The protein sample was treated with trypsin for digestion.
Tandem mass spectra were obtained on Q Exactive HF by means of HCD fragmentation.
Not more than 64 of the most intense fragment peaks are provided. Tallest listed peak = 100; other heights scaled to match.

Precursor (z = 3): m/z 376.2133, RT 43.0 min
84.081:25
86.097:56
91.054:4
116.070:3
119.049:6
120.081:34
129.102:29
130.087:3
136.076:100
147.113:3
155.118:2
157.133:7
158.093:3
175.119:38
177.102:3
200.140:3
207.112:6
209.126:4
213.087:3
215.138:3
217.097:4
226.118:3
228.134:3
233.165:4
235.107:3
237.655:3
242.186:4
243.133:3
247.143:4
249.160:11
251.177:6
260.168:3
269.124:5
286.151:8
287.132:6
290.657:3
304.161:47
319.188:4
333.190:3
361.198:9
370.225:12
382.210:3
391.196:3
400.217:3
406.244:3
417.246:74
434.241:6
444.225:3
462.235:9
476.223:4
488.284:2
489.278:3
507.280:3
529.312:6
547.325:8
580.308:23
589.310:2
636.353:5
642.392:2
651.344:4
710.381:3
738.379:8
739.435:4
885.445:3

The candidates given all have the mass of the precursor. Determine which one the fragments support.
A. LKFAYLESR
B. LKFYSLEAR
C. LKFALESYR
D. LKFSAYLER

D; LKFSAYLER. Match counts for b and y ions: 6 for A, 6 for B, 5 for C and 13 for D.

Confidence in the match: almost certain
Peak identities:
175.119  y1+ +R
304.161  y2+ +E
417.246  y3+ +L
209.126  y3++
580.308  y4+ +Y
290.657  y4++
651.344  y5+ +A
738.379  y6+ +S
885.445  y7+ +F
507.280  y8++ +K
242.186  b2+ +LK
547.325  b5+ +FSA
710.381  b6+ +Y
158.093  y1-NH3+
286.151  y2-H2O+
287.132  y2-NH3+
400.217  y3-NH3+
529.312  b5-H2O+
207.112  int. FS-CO
215.138  int. LE-CO
217.097  int. FS-H2O
235.107  int. FS
243.133  int. LE
434.241  int. KFSA
84.081  K-NH3 immonium
86.097  L/I immonium
120.081  F immonium
136.076  Y immonium